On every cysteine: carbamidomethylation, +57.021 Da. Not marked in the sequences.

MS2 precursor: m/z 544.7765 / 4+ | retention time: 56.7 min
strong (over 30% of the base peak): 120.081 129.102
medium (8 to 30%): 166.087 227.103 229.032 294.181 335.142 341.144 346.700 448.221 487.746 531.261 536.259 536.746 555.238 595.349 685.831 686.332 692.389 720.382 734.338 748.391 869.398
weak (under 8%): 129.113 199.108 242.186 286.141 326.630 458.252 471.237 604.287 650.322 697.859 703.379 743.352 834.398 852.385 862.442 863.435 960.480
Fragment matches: 120.081 (Imm-F) | 692.389 (y6) | 294.181 (y2) | 335.142 (b5^2) | 346.700 (y6^2) | 555.238 (b4) | 734.338 (b12-NH3^2) | 686.332 (b11^2 M+1) | 869.398 (b7) | 166.087 (y1) | 685.831 (b11^2) | 595.349 (y5) | 286.141 (internal PTS) | 326.630 (b5-NH3^2) | 697.859 (y12^2)
Potential peptides: {"KCEHNLSKPEFNPTSIKF": "confident, 99%"}
Calculated mass: 2175.0783 Da
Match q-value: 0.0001
Source protein: Dynactin subunit 4 (DCTN4, Q9UJW0)
Position in protein: 279-296
Taxon: Homo sapiens
Precursor neutral mass: 2175.077 Da
Residues the ladder does not order: K1-H4, K8-F11, T14-I16

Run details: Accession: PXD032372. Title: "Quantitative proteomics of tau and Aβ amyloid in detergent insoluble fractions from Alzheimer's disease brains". Source species: Homo sapiens. The protein sample was treated with Lys-N for digestion. Instrument and fragmentation method: Orbitrap Eclipse, HCD.